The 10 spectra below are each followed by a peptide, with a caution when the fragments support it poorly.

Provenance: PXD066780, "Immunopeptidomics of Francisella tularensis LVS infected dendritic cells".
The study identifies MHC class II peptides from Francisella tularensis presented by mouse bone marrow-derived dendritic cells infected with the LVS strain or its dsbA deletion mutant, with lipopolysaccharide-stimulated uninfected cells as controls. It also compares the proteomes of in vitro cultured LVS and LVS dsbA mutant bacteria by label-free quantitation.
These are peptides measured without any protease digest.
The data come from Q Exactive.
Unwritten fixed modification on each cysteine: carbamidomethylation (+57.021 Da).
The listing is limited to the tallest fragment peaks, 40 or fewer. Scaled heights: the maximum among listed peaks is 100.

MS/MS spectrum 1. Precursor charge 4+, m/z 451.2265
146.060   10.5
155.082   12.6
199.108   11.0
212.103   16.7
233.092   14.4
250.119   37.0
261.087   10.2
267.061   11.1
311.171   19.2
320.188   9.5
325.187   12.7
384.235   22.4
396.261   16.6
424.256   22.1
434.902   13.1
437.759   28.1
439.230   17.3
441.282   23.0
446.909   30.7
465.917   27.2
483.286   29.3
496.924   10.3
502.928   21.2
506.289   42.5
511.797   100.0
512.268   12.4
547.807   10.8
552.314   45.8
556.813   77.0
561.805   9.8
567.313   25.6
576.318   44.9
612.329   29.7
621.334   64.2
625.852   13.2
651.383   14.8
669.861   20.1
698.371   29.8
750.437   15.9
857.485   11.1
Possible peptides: {"NYEGPETHTSLRRLE": "90%"}
Peak assignments: 437.759 y7^2, 506.289 y8^2, 556.813 y9^2, 621.334 y10^2, 669.861 y11^2, 446.909 y11^3, 698.371 y12^2, 465.917 y12^3, 857.485 y7-NH3, 547.807 y9-H2O^2, 612.329 y10-H2O^2, 261.087 b2-NH3, 250.119 a2, 155.082 int(GP), 439.230 int(HTSL)

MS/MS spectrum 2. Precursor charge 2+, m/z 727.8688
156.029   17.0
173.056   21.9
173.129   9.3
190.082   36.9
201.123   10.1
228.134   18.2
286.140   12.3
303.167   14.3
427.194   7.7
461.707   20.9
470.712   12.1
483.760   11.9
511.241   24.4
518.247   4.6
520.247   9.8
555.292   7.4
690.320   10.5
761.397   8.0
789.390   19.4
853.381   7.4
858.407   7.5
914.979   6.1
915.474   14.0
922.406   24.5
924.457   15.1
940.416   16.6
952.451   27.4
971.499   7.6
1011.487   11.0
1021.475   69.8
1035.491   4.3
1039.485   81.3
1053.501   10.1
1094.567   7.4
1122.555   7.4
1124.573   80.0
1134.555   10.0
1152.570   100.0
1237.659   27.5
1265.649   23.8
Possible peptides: {"VPSRDYAYSIING": "99%"}
Peak assignments: 190.082 y2, 303.167 y3, 555.292 b5, 789.390 b7, 952.451 b8, 1039.485 b9, 520.247 b9^2, 1152.570 b10, 1265.649 b11, 173.056 y2-NH3, 286.140 y3-NH3, 1021.475 b9-H2O, 511.241 b9-H2O^2, 1134.555 b10-H2O, 761.397 a7, 924.457 a8, 1011.487 a9, 1124.573 a10, 1237.659 a11, 173.129 int(SI-CO), 201.123 int(SI), 228.134 int(IN), 690.320 int(PSRDYA)

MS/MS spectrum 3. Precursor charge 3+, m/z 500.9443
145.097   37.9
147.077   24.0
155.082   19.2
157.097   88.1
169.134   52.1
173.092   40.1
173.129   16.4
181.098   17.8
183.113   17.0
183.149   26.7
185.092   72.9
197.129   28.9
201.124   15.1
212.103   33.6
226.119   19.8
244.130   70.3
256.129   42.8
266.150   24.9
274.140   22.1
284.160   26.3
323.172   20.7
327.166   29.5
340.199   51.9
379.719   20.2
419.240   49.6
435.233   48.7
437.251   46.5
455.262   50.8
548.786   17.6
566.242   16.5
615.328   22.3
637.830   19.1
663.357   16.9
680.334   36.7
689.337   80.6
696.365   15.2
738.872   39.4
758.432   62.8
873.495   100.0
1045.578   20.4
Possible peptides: {"SPVTATAPLAHPNKP": "90%"}
Peak assignments: 455.262 y4, 663.357 y6, 873.495 y8, 437.251 y8^2, 1045.578 y10, 185.092 b2, 284.160 b3, 340.199 y3-H2O, 266.150 b3-H2O, 157.097 a2, 226.119 int(ATA-H2O), 244.130 int(ATA), 256.129 int(TAT-H2O), 274.140 int(TAT), 419.240 int(PLAH)

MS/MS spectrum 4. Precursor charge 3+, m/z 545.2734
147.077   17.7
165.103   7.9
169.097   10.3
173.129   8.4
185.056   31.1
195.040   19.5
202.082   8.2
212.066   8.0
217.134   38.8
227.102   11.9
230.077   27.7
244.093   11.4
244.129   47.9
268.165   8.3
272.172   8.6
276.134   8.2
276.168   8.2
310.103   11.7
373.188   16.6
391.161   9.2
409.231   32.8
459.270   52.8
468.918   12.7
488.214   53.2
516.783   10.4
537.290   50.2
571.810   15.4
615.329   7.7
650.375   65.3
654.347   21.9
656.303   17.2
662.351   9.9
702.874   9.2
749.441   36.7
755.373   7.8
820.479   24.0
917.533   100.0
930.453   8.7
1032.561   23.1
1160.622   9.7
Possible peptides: {"DNPFQDPAVIQHRP": "99%"}
Peak assignments: 272.172 y2, 409.231 y3, 537.290 y4, 650.375 y5, 749.441 y6, 820.479 y7, 917.533 y8, 459.270 y8^2, 1032.561 y9, 516.783 y9^2, 1160.622 y10, 654.347 y11^2, 702.874 y12^2, 468.918 y12^3, 230.077 b2, 571.810 y10-H2O^2, 212.066 b2-H2O, 310.103 b3-NH3, 202.082 a2, 169.097 int(PA), 244.093 int(QD), 268.165 int(PAV), 276.134 int(FQ), 373.188 int(PFQ), 391.161 int(FQD), 488.214 int(PFQD), 656.303 int(PFQDPA)

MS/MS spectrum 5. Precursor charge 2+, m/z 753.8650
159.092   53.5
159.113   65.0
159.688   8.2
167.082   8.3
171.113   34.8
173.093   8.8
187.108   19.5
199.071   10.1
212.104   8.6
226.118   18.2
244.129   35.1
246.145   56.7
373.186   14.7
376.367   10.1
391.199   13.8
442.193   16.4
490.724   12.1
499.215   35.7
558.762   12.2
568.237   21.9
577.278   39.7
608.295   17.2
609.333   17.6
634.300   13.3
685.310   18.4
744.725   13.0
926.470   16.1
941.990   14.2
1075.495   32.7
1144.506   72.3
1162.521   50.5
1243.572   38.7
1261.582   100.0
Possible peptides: {"DKFWGPSGAESVIGG": "99%"}
Peak assignments: 246.145 y3, 244.129 b2, 391.199 b3, 577.278 b4, 634.300 b5, 1075.495 b10, 1162.521 b11, 1261.582 b12, 226.118 b2-H2O, 373.186 b3-H2O, 1144.506 b11-H2O, 1243.572 b12-H2O, 159.113 int(SV-CO), 171.113 int(IG), 187.108 int(SV), 442.193 int(PSGAE), 159.092 W immonium

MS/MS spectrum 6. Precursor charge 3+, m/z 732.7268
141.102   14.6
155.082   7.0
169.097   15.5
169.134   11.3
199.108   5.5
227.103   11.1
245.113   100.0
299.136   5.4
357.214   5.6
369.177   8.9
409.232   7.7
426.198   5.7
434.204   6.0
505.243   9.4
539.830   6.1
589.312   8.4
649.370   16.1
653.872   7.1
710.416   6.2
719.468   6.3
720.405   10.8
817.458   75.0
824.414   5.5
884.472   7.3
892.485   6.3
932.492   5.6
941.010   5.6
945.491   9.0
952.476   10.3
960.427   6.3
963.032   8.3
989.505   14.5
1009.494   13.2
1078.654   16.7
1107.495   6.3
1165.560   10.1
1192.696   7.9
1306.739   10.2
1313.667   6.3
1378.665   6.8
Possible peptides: {"APSNYLNNPYVRKALHIPE": "60%"}
Peak assignments: 245.113 y2, 169.097 b2, 227.103 y2-H2O, 141.102 a2, 299.136 int(PSN), 505.243 int(NYLN)

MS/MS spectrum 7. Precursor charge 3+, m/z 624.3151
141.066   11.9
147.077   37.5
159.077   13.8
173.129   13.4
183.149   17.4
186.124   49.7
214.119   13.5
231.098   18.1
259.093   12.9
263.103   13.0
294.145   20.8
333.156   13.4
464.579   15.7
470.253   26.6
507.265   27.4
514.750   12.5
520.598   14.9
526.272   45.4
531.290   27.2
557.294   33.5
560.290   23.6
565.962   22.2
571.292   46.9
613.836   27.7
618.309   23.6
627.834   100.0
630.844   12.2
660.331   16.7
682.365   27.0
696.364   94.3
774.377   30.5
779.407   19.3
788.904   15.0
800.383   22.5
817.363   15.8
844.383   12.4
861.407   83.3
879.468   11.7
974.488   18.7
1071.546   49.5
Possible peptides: {"NVTELNEPLSNEERNL": "90%"}
Peak assignments: 531.290 y4, 660.331 y5, 774.377 y6, 861.407 y7, 974.488 y8, 1071.546 y9, 214.119 b2, 557.294 b5, 800.383 b7, 844.383 y7-NH3, 186.124 a2, 618.309 precursor-H2O^3

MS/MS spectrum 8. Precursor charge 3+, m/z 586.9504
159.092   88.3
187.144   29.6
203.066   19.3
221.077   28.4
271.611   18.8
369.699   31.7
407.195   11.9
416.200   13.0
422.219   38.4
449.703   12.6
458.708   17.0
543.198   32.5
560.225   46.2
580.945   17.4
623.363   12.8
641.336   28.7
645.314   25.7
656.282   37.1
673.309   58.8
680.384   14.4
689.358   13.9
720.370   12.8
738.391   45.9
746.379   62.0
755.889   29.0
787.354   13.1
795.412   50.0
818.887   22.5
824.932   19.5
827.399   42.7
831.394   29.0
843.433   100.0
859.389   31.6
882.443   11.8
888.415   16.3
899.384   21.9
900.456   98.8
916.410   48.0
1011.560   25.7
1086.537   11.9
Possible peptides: {"QCRDLWGPGARVAADS": "99%"}
Peak assignments: 221.077 y2, 689.358 y7, 746.379 y8, 843.433 y9, 422.219 y9^2, 900.456 y10, 1086.537 y11, 560.225 b4, 673.309 b5, 859.389 b6, 916.410 b7, 458.708 b7^2, 827.399 b15^2, 203.066 y2-H2O, 882.443 y10-H2O, 543.198 b4-NH3, 271.611 b4-H2O^2, 656.282 b5-NH3, 899.384 b7-NH3, 449.703 b7-H2O^2, 818.887 b15-NH3^2, 645.314 a5, 831.394 a6, 888.415 a7, 580.945 precursor-H2O^3, 159.092 W immonium

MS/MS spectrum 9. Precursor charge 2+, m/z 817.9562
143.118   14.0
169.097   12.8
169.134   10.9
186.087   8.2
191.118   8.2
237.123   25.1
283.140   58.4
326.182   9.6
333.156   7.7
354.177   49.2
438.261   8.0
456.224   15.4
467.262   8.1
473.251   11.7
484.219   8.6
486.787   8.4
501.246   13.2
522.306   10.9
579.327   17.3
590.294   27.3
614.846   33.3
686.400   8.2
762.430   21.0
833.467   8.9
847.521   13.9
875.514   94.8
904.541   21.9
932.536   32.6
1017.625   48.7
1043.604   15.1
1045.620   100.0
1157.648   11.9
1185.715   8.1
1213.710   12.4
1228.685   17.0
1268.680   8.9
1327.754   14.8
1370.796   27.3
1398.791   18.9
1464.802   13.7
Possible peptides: {"GIPVYRFVLPANAFA": "99%"}
Peak assignments: 237.123 y2, 590.294 y6, 1268.680 y11, 1464.802 y13, 686.400 b6, 833.467 b7, 932.536 b8, 1045.620 b9, 1213.710 b11, 1327.754 b12, 1398.791 b13, 143.118 a2, 904.541 a8, 1017.625 a9, 1185.715 a11, 1370.796 a13, 283.140 int(PAN), 333.156 int(NAF), 354.177 int(PANA), 501.246 int(PANAF), 762.430 int(PVYRFV)

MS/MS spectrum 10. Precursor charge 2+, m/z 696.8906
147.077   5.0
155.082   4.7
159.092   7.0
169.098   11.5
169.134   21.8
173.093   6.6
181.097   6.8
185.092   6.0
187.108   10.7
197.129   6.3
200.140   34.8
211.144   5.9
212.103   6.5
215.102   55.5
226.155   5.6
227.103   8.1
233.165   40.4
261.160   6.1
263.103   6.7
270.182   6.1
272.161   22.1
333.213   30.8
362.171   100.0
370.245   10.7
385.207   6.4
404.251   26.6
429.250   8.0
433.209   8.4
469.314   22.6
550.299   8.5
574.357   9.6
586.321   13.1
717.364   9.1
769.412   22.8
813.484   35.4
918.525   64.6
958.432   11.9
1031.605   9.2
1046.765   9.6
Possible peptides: {"VDFIGSTVGLAKVS": "90%"}
Peak assignments: 333.213 y3, 404.251 y4, 574.357 y6, 918.525 y10, 1031.605 y11, 215.102 b2, 362.171 b3, 586.321 b12-NH3^2, 187.108 a2, 200.140 int(AK), 233.165 int(FI-CO), 261.160 int(FI), 263.103 int(DF), 270.182 int(VGL), 370.245 int(GLAK), 433.209 int(DFIG)